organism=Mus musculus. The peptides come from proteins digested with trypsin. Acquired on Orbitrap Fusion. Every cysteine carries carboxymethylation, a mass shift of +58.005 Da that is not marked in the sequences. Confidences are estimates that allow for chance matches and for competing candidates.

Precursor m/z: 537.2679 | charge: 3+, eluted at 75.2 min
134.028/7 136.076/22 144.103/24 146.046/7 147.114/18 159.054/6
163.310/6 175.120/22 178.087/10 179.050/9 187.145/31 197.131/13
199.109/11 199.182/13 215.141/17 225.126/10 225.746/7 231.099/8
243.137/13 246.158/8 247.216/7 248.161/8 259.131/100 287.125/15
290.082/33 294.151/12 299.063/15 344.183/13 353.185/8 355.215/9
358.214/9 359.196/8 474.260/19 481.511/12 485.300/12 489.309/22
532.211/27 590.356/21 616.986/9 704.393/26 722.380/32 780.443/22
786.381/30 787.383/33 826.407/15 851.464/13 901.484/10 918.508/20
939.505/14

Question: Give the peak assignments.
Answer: 147.114: y1 +K, 248.161: y2 +T, 489.309: y4 +LQ, 590.356: y5 +T, 704.393: y6 +N, 851.464: y7 +F, 290.082: b2 +CQ, 532.211: b4 +LE, 358.214: y3-H2O, 359.196: y3-NH3, 344.183: y6-NH3++, 474.260: y8-H2O++, 134.028: a1

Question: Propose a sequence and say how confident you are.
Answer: CQLEINFNTLQTK
Reliability: very high
Close rivals: -

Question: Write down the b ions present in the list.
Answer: b2 and b4.

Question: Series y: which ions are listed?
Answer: y1, y2, y4, y5, y6 and y7.